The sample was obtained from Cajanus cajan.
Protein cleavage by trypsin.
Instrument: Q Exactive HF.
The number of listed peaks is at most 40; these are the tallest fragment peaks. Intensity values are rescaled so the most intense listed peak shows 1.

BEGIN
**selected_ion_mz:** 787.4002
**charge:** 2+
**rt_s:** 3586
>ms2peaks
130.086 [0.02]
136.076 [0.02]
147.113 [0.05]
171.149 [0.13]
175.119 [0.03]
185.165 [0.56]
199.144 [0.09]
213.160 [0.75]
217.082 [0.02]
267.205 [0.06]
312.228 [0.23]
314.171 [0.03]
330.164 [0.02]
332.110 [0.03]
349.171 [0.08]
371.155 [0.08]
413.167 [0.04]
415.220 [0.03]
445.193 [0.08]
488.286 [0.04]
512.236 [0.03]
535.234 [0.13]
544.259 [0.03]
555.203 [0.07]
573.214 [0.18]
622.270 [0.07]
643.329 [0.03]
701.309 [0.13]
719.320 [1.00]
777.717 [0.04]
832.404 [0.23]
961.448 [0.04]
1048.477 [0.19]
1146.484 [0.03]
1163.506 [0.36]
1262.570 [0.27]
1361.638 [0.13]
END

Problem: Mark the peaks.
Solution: y1 147.113; y3 349.171; y5 535.234; y6 622.270; y7 719.320; y8 832.404; y9 961.448; y10 1048.477; y11 1163.506; y12 1262.570; y13 1361.638; b2 213.160; b3 312.228; y1-NH3 130.086; y7-H2O 701.309; y11-NH3 1146.484; a2 185.165; internal VV-CO 171.149; internal VV 199.144; internal SE 217.082; internal VVD 314.171; internal SEL 330.164; internal DSE 332.110; internal PSGE 371.155; internal DSEL 445.193; internal PSGESD 573.214

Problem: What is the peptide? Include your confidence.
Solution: IVVVDSELPSGESDK (99%)